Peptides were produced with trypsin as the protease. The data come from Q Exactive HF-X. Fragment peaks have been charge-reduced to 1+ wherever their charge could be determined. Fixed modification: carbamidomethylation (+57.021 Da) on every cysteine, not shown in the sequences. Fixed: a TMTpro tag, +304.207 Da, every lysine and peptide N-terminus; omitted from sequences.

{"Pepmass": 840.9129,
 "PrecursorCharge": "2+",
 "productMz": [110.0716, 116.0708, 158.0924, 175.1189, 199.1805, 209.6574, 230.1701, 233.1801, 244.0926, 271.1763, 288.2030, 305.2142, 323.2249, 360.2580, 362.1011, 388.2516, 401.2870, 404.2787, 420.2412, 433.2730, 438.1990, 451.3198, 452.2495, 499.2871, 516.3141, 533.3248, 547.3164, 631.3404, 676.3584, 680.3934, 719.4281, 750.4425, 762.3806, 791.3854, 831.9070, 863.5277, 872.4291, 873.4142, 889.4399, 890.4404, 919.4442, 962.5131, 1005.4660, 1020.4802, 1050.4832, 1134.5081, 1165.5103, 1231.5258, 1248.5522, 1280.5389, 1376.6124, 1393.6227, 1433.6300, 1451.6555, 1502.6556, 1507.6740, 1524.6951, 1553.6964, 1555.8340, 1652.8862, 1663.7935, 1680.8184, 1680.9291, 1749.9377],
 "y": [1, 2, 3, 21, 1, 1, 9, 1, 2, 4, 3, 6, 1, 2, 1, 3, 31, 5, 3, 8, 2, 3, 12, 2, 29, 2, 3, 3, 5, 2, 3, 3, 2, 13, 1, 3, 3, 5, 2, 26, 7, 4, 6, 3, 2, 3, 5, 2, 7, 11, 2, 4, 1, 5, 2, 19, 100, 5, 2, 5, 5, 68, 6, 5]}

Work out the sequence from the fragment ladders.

The precursor is at m/z 840.9129, its charge is 2+, and its neutral mass is 1679.811 Da.

Stepping through the y ions from the C-terminus, beginning from water plus a proton (19.018):
y1 175.1189: +156.1011 = R
y2 288.2030: +113.0841 = L/I
y3 401.2870: +113.0840 = L/I
y4 516.3141: +115.0271 = D
y5 631.3404: +115.0263 = D
y6 762.3806: +131.0402 = M
y7 890.4404: +128.0598 = Q
y8 1005.4660: +115.0256 = D
y9 1134.5081: +129.0421 = E
y10 1248.5522: +114.0441 = N
Spacing between the final y ion and MH+: 432.27 = Q with the terminal +304.21

Beginning at a proton (1.007), read the b ions from the N-terminus:
b1 433.2730: +432.2657 = Q with the terminal +304.21
b2 547.3164: +114.0434 = N
b3 676.3584: +129.0420 = E
b4 791.3854: +115.0270 = D
b5 919.4442: +128.0588 = Q
b6 1050.4832: +131.0390 = M
b7 1165.5103: +115.0271 = D
b8 1280.5389: +115.0286 = D
b9 1393.6227: +113.0838 = L/I
From the end of the b ladder to the whole peptide (MH+, less water): 269.19 = a gap consistent with L/I + R

The matched peptide reads QNEDQMDDLIR and has a calculated mass of 1679.811 Da. These steps cannot tell L from I.

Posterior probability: 99%
Marked peaks:
ion	m/z
y1-NH3	158.0924
y1	175.1189
int(NE)	244.0926
y2-NH3	271.1763
y2	288.2030
intact tag	305.2142
int(MDD)	362.1011
y3	401.2870
b1	433.2730
y4-NH3	499.2871
y4	516.3141
b2	547.3164
y5	631.3404
b3	676.3584
y6	762.3806
b4	791.3854
precursor-H2O(2+)	831.9070
y7-H2O	872.4291
y7-NH3	873.4142
y7	890.4404
b5	919.4442
y8	1005.4660
b6	1050.4832
y9	1134.5081
b7	1165.5103
y10-NH3	1231.5258
y10	1248.5522
b8	1280.5389
b9	1393.6227
precursor	1680.8184